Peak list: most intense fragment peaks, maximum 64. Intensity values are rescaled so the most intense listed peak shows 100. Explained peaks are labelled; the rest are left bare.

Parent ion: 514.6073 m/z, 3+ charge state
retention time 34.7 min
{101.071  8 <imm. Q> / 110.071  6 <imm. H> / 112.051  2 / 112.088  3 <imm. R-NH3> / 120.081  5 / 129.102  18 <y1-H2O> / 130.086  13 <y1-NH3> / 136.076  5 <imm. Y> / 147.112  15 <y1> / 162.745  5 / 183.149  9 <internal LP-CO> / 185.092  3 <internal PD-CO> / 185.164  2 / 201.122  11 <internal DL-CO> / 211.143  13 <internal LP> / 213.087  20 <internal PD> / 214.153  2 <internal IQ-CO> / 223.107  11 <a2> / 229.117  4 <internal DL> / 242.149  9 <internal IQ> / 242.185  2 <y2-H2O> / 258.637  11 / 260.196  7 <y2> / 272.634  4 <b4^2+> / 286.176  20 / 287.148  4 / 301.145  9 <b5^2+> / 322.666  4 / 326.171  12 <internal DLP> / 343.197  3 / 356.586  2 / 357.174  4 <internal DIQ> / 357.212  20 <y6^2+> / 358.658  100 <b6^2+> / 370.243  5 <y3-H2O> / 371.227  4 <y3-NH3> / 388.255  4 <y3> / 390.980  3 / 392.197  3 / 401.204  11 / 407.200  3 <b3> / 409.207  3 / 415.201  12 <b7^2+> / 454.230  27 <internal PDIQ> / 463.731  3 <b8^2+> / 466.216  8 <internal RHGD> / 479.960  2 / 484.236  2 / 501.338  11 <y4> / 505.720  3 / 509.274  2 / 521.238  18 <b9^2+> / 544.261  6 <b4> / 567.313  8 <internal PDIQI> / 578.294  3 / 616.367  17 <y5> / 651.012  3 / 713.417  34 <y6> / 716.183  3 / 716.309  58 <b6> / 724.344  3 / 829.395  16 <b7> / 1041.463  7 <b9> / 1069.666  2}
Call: SYRHGDLPDIQIK
Estimated probability: 99%
Lower-ranked matches: none found
PTMs: none
Elemental formula: C68H108N20O21
Calculated monoisotopic mass: 1540.7998 Da
Precursor error: +0.2 ppm
Share of listed intensity explained: 84%
Protein: DNA-dependent protein kinase catalytic subunit (PRKDC, P78527)
Location: 2774-2786
Measured neutral mass: 1540.800 Da
Residues the ladder does not order: S1-R3

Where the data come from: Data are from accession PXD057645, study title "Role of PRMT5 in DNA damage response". The sample was sourced from Homo sapiens. Cleaved with trypsin. Setup: Orbitrap Exploris 240, HCD.